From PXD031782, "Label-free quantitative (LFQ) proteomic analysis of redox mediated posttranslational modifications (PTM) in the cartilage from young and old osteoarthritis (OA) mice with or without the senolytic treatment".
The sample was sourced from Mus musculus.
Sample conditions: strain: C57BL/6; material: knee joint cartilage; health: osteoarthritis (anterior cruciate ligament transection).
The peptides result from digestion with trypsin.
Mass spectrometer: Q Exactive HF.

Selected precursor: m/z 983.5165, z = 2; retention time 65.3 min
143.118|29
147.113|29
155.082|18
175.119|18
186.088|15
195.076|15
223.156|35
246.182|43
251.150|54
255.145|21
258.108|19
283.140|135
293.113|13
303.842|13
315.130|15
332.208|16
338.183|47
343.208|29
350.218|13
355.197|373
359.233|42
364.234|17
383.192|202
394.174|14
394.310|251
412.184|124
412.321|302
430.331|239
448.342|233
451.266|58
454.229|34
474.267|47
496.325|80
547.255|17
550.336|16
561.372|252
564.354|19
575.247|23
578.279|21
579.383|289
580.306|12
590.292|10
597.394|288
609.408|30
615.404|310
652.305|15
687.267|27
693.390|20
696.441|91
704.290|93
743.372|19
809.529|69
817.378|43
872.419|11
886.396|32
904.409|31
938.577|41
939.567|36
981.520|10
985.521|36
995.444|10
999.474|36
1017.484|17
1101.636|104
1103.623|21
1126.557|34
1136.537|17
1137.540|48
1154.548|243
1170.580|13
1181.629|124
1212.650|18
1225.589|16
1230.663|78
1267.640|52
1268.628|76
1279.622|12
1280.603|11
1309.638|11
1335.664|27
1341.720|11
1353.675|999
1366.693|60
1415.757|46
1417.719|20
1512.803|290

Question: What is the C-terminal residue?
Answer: K, lysine.

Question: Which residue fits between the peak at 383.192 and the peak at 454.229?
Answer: Taking the difference yields 71.037, in agreement with alanine (A), residue mass 71.037.

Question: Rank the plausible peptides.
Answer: (pyro)-QTGLAPGQEYEISLHIVK
Assignment confidence: 99%

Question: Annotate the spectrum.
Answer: 147.113 (y1), 195.076 (b2-H2O), 246.182 (y2), 355.197 (a4), 383.192 (b4), 454.229 (b5), 496.325 (y4), 590.292 (b7-H2O), 609.408 (y5), 696.441 (y6), 809.529 (y7), 938.577 (y8), 1101.636 (y9), 1212.650 (y10-H2O), 1230.663 (y10), 1341.720 (y11-NH3), 1415.757 (y12), 1512.803 (y13)

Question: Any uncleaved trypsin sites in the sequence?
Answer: No, none.